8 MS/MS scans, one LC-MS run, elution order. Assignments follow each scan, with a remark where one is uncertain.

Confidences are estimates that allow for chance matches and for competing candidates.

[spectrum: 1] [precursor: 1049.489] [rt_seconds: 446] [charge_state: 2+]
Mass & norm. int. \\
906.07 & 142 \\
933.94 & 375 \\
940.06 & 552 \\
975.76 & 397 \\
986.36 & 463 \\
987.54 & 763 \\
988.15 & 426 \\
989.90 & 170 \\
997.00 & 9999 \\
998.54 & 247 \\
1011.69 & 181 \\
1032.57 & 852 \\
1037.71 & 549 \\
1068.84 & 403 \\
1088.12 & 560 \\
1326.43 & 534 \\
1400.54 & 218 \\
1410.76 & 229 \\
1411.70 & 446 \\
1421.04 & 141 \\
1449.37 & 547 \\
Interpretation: unassigned

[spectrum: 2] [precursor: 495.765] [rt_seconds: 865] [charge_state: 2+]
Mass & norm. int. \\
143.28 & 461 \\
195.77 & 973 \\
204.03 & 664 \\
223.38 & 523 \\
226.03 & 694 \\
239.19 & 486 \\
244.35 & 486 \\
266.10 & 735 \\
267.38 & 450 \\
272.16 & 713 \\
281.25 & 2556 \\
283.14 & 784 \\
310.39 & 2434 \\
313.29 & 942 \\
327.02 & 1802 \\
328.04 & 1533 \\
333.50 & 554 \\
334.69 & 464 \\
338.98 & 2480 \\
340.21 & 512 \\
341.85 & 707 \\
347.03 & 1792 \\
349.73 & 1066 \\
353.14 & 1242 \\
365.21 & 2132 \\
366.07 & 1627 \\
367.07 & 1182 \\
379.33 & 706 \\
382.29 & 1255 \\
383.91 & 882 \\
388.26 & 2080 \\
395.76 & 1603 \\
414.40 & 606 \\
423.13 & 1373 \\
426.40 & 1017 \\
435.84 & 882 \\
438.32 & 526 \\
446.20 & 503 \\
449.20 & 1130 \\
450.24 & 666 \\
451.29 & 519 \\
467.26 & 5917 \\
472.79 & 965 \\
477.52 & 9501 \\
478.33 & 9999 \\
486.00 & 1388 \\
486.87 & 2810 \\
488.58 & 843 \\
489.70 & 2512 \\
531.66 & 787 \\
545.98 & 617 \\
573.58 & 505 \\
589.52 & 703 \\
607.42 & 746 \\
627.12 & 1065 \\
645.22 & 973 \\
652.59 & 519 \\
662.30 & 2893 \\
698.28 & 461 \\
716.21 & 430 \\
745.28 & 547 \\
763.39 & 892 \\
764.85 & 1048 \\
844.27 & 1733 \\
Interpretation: unassigned

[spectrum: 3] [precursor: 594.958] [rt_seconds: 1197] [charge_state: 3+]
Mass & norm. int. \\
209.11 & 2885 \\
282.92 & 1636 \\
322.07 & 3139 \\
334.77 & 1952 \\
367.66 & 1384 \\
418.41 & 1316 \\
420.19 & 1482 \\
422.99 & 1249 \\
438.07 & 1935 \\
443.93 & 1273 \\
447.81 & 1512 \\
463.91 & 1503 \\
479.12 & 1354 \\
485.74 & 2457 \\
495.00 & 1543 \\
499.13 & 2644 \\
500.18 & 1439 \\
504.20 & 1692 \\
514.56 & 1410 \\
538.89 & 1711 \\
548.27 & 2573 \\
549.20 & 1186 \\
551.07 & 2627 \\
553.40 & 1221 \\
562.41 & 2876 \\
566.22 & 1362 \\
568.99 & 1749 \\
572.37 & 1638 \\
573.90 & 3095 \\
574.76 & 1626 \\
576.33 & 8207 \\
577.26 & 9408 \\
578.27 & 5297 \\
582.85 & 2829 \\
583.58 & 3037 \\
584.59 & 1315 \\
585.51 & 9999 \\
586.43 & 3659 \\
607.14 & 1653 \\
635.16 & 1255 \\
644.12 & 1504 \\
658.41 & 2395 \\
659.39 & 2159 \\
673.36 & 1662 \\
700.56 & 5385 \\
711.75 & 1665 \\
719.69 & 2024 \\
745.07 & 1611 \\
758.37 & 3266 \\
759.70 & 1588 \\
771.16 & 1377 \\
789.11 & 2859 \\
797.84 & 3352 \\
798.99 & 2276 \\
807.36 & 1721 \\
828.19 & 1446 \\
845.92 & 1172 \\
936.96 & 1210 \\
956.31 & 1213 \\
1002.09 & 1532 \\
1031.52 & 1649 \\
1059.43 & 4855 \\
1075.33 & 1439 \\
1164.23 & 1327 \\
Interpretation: unidentified

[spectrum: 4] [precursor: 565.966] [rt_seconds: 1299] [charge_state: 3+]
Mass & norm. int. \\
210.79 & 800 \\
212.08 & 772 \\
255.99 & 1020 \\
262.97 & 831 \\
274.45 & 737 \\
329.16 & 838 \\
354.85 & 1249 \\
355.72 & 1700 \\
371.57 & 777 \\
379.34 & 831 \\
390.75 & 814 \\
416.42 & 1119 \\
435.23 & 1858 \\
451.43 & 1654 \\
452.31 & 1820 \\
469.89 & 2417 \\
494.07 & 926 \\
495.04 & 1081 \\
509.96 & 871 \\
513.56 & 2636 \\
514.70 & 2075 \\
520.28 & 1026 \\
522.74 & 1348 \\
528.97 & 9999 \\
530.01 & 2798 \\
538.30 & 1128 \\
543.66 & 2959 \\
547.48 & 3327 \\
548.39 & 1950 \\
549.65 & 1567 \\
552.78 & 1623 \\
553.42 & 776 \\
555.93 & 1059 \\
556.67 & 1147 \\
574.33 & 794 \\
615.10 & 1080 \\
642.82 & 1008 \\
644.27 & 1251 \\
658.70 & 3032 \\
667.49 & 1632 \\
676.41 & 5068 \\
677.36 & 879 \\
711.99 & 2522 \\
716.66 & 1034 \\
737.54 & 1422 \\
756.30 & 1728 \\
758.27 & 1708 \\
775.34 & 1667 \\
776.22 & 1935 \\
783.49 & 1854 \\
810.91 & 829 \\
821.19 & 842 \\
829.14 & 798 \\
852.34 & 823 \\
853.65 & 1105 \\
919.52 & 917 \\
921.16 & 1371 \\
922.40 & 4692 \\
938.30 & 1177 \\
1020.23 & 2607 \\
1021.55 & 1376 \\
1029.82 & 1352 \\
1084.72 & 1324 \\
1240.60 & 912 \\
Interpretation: TDRDNGVYVYPLRK - likely, 75%; or anything else - long shot, 25%
Fragment matches: 416.42 y3 | 676.41 y5 | 938.30 y7 | 469.89 y7++ | 547.48 y9++ | 494.07 y12+++ | 758.27 b7 | 921.16 b8 | 1020.23 b9 | 452.31 b8-H2O++ | 574.33 a5 | 775.34 y6 or b13++ | 677.36 y5 isotope

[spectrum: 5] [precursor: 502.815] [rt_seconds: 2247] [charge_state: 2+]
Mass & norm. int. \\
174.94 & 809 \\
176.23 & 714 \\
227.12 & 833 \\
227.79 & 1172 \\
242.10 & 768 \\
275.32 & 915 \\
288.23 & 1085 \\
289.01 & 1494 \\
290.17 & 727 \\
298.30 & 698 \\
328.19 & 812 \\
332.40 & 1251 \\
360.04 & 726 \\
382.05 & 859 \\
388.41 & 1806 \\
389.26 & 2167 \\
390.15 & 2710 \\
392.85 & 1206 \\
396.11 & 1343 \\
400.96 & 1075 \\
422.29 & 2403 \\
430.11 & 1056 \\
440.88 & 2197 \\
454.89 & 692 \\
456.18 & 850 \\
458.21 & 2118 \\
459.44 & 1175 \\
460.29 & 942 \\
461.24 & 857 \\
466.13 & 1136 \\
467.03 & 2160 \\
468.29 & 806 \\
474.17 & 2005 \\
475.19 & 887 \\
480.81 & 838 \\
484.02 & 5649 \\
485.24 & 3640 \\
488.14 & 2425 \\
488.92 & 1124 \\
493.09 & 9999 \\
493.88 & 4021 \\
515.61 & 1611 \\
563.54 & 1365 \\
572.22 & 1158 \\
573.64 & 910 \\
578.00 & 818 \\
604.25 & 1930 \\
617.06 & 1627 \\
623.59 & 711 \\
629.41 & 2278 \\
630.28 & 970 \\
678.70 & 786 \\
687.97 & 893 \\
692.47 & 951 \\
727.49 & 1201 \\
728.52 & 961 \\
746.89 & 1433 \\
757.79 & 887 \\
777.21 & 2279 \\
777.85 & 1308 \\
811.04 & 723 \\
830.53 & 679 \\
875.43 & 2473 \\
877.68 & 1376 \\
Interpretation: no confident match

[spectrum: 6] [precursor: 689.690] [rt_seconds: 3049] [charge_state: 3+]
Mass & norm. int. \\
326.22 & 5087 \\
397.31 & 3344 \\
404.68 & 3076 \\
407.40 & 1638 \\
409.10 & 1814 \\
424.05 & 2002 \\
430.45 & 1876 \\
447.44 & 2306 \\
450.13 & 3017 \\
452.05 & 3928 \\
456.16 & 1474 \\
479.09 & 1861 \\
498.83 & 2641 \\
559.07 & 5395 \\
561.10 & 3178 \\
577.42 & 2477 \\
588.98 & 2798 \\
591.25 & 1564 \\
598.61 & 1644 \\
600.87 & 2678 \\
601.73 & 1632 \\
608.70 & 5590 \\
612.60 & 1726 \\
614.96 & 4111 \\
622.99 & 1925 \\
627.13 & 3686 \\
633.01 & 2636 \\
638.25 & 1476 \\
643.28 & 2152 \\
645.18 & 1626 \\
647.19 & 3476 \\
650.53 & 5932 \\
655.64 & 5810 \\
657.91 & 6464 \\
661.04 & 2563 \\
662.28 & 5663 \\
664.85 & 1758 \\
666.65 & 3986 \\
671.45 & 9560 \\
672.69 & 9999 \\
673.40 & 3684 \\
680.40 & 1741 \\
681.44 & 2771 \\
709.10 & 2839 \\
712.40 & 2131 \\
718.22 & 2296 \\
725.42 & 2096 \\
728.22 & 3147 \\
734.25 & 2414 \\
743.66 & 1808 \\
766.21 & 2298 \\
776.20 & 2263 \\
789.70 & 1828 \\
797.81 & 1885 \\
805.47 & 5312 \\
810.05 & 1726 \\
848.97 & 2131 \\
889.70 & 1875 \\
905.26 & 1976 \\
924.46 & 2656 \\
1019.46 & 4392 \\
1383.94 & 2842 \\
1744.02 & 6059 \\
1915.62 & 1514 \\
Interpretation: unidentified

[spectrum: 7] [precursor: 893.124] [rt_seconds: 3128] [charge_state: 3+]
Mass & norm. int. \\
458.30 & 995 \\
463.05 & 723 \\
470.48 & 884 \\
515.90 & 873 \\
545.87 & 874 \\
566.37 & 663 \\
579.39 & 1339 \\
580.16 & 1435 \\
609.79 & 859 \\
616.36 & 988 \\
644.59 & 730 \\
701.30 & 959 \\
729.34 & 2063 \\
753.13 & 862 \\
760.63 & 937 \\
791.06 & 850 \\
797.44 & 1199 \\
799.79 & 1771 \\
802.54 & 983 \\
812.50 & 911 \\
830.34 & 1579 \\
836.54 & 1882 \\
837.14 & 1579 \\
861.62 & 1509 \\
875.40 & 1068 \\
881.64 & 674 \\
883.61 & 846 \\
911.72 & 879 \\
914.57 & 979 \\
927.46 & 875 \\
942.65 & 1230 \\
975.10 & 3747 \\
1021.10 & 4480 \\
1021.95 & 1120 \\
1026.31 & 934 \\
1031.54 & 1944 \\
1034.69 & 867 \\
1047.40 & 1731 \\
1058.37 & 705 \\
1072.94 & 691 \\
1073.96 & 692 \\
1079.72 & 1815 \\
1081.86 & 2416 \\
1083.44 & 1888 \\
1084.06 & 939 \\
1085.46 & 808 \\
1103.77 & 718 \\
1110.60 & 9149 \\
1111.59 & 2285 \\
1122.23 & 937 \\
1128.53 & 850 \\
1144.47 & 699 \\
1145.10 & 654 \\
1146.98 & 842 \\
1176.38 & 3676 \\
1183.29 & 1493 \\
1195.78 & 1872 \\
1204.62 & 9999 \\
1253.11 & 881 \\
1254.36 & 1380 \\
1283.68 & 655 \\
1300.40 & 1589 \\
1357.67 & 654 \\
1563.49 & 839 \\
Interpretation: GLVGMGTLSEGLETNPLHYALFSDR - very likely, 90%
Fragment matches: 609.79 y10++ | 975.10 y17++ | 1031.54 y18++ | 1110.60 y20++ | 1176.38 y21++ | 1204.62 y22++ | 1254.36 y23++ | 836.54 y23+++ | 458.30 b5 | 616.36 b7 | 729.34 b8 | 1021.10 b20++ | 1072.94 y19-H2O++ | 927.46 b10-H2O

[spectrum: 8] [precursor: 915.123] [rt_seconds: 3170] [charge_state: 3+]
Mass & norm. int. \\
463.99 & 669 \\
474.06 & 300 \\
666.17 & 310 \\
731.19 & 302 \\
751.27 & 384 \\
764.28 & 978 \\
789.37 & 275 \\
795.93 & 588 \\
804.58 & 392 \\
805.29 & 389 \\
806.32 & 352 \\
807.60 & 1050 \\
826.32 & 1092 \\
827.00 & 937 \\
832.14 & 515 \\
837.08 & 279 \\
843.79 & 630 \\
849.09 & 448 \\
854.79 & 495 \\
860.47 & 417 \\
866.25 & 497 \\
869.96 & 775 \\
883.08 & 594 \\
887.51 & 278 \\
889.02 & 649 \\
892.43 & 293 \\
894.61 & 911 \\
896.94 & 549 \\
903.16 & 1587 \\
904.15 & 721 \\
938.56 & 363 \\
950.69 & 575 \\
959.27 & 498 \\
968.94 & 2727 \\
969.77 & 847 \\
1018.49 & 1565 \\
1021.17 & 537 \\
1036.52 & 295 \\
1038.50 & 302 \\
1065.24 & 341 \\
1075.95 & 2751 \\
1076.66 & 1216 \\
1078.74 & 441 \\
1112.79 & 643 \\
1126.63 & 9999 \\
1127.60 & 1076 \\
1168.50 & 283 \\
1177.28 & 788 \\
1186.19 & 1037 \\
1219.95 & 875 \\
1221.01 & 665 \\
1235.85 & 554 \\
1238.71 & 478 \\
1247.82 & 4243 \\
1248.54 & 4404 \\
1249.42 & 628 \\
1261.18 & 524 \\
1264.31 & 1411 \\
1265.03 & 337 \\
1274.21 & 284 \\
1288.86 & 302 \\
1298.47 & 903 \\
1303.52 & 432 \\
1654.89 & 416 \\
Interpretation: FTGWTDVDLTELGIQEANHAGDLLK - very likely, 90%
Fragment matches: 938.56 y9 | 804.58 y15++ | 968.94 y18++ | 1018.49 y19++ | 1075.95 y20++ | 1126.63 y21++ | 1219.95 y22++ | 1248.54 y23++ | 1298.47 y24++ | 1186.19 b22++ | 789.37 b7-H2O | 894.61 b16-H2O++ | 807.60 b7 or y22-H2O+++

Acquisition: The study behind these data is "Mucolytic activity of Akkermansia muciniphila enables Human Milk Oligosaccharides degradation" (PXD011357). The analysed material came from Akkermansia muciniphila ATCC BAA-835. The peptides result from digestion with trypsin. Instrument: LTQ Orbitrap, CID. Expect fragment mass errors of up to 0.5 m/z.